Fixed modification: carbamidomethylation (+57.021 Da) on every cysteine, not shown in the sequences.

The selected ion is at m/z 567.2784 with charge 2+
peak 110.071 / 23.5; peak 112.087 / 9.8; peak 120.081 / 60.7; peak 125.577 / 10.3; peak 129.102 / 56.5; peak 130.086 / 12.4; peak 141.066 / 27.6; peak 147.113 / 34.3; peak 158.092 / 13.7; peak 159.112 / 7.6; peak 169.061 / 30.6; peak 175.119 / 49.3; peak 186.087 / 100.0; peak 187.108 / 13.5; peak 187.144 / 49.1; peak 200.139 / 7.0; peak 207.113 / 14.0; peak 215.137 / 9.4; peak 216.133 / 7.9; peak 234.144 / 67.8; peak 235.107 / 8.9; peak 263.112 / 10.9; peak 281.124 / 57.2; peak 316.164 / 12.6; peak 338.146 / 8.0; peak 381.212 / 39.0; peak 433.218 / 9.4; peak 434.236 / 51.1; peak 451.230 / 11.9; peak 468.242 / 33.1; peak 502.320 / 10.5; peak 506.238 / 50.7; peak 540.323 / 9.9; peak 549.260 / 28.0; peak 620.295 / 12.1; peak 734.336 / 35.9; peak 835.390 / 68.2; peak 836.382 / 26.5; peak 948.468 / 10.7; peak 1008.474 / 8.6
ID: ANITNADSATR
Probability correct: 0.99
Mods: none | Chemical formula: C44H76N16O19 | Calculated mass: 1132.5473 Da | Bond coverage: 7 of 10 | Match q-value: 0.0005 | Species: Homo sapiens | Neutral mass: 1132.542 Da | Specificity: one end was not made by the enzyme | Stretches of unproven order: A1-N2, S8-T10
Fragment assignments: 112.087 is Imm-R-17; 158.092 is a(2); 169.061 is b(2)-17; 175.119 is y(1); 186.087 is b(2); 434.236 is y(4); 549.260 is y(5); 620.295 is y(6); 734.336 is y(7); 835.390 is y(8); 948.468 is y(9)

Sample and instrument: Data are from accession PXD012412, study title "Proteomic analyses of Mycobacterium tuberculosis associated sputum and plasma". Species in the dataset: Mycobacterium tuberculosis and Homo sapiens. Sample conditions: extract: FASP tryptic digest. Digestion enzyme: trypsin. Mass spectrometer Q Exactive, fragmentation HCD.